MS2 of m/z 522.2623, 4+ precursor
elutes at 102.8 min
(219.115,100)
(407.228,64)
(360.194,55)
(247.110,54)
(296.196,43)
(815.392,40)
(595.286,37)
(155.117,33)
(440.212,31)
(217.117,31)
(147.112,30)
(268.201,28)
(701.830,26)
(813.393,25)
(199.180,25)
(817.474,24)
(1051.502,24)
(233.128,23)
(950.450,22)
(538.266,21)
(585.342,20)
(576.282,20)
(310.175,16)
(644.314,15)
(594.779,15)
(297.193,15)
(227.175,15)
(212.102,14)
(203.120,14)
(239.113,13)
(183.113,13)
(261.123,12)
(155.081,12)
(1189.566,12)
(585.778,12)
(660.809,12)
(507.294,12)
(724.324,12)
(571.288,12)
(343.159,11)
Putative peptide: M[+15.9949]VIPGGIDVHTHFQMPYK - confident, 99%
PTMs: oxidation on M1
Chemical formula: C95H144N24O25S2
Cleavages seen: 14 of 17
From protein: Dihydropyrimidinase-related protein 3 (Dpysl3, Q62188)
Residues: 64-81
Species: Mus musculus
Neutral mass: 2085.020 Da
Residues the ladder does not order: M1-V2, F13-Q14
Ions assigned: 147.11 y(1), 155.08 internal PG, 183.11 b(2)-CH4SO, 212.10 internal PGG, 219.12 a(2), 239.11 internal HT, 247.11 b(2), 261.12 y(4)-NH3(2+), 296.20 b(3)-CH4SO, 310.18 y(2), 343.16 internal GGID, 360.19 b(3), 407.23 y(3), 440.21 internal PGGID, 507.29 b(6)-CH4SO, 538.27 y(4), 571.29 b(6), 576.28 y(15)(3+), 585.78 y(9)-H2O(2+), 594.78 y(9)(2+), 644.31 y(10)(2+), 701.83 y(11)(2+), 813.39 y(6), 815.39 y(14)(2+), 950.45 y(7), 1051.50 y(8)

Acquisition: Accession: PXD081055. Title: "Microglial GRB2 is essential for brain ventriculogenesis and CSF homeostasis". The sample derives from Mus musculus. Protein cleavage by trypsin. Spectra were recorded on Q Exactive Plus using HCD fragmentation.